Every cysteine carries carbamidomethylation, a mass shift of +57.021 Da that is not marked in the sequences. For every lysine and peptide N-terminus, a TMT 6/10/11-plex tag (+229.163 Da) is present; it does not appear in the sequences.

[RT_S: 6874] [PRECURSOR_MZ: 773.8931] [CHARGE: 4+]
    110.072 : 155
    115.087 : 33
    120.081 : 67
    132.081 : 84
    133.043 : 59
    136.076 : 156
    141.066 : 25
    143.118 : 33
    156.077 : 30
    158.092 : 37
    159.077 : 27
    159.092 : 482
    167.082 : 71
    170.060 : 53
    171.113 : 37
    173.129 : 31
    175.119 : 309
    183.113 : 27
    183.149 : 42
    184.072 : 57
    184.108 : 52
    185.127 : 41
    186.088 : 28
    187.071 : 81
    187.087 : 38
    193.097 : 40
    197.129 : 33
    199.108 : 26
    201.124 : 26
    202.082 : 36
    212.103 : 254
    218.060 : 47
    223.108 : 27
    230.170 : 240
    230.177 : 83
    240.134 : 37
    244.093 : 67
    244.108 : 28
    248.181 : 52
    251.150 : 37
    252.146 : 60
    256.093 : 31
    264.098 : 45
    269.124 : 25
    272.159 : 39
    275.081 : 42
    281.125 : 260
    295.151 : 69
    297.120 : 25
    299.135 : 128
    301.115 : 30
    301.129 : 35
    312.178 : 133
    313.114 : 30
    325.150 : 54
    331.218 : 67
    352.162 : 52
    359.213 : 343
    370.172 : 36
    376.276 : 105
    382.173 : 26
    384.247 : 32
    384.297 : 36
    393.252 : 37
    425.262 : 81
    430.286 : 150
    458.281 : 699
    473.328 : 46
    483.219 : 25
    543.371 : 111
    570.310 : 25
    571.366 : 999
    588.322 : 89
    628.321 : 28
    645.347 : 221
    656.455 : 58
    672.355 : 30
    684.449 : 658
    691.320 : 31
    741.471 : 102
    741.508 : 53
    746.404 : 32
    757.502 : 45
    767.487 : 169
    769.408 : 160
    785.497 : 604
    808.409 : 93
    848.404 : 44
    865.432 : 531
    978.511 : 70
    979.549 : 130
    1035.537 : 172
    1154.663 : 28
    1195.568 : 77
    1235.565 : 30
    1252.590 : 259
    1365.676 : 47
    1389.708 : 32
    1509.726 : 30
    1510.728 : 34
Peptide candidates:
* EVIITPNSAWGGEGSLGCGIGYGYLHR (firm, 99%)
Modifications: only the fixed ones
Intensity explained: 81%
Bond coverage: 20 of 26
Protein's organism: Homo sapiens
Order not shown by the fragments: P6-A9, W10-G11, G12-E13, G14-S15
Peak labels:
110.072: immonium H
133.043: immonium C(cam)
136.076: immonium Y
141.066: internal-SA-H2O
143.118: internal-LG-CO
158.092: y1-NH3
159.077: internal-SA
159.092: immonium W
171.113: internal-LG
173.129: internal-SL-CO
175.119: y1
183.113: internal-SL-H2O
184.072: internal-NS-H2O
184.108: internal-PN-CO
187.071: internal-GE
199.108: internal-TP
201.124: internal-SL
202.082: internal-NS
212.103: internal-PN
218.060: internal-GC
230.170: cleaved tag
244.093: internal-GGE
244.108: internal-WG
251.150: internal-LH
275.081: internal-GCG
281.125: internal-PNS-H2O
295.151: y2-NH3
299.135: internal-PNS
301.115: internal-GGEG
301.129: internal-WGG
312.178: y2
331.218: a1
359.213: b1
370.172: internal-PNSA
425.262: y3
430.286: a2
458.281: b2
543.371: a3
571.366: b3
588.322: y4
628.321: y5-NH3
645.347: y5
656.455: a4
684.449: b4
757.502: a5
767.487: b5-H2O
785.497: b5
808.409: y6
848.404: y16++
865.432: y7
978.511: y8
1035.537: y9
1154.663: b9
1195.568: y10
1235.565: y11-NH3
1252.590: y11
1365.676: y12
1509.726: y14
1510.728: y14 13C

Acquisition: The origin of the sample is Homo sapiens. Sample details: run type: fraction series; material: cells; fraction: 5. Digestion: trypsin. Fragmentation was carried out by HCD, with Q Exactive HF as the instrument.